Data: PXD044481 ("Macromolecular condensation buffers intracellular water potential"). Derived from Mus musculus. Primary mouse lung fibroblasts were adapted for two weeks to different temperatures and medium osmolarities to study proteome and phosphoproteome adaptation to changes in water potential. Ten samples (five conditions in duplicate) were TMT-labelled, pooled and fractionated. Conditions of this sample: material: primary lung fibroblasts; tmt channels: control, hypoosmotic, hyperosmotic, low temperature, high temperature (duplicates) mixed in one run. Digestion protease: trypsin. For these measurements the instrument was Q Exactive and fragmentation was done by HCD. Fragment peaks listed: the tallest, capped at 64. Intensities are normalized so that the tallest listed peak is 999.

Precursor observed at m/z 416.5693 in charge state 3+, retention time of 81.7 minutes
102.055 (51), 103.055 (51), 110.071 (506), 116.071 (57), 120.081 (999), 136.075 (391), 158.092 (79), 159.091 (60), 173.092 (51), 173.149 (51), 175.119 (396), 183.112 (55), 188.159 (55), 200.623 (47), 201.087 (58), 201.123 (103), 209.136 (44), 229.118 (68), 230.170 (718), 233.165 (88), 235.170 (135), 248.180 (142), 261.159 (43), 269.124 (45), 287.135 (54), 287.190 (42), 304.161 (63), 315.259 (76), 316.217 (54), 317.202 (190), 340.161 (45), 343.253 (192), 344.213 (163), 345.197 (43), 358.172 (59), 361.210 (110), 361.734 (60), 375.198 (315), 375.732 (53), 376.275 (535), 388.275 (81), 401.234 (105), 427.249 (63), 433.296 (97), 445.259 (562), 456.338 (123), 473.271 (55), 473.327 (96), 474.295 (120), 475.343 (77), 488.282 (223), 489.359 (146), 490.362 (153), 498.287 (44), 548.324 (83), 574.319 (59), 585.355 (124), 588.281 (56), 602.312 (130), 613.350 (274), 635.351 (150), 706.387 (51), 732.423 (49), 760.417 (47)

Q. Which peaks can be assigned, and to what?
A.
- 175.119: y1 +R
- 304.161: y2 +E
- 375.198: y3 +A
- 488.282: y4 +L
- 635.351: y5 +F
- 706.387: y6 +A
- 344.213: b1 +[+229.1629]-N
- 445.259: b2 +T
- 613.350: b4 +PA
- 760.417: b5 +F
- 158.092: y1-NH3
- 287.135: y2-NH3
- 358.172: y3-NH3
- 427.249: b2-H2O
- 316.217: a1
- 585.355: a4
- 732.423: a5
- 102.055: immonium E
- 120.081: immonium F
- 230.170: intact tag

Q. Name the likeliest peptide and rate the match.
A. [+229.1629]-NTPAFLAER (99%)

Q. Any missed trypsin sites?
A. It has none.

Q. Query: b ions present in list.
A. b1, b2, b4 and b5.

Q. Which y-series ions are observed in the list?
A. y1, y2, y3, y4, y5 and y6.

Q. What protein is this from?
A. Annexin A3 (Anxa3, O35639), residues 249 to 257.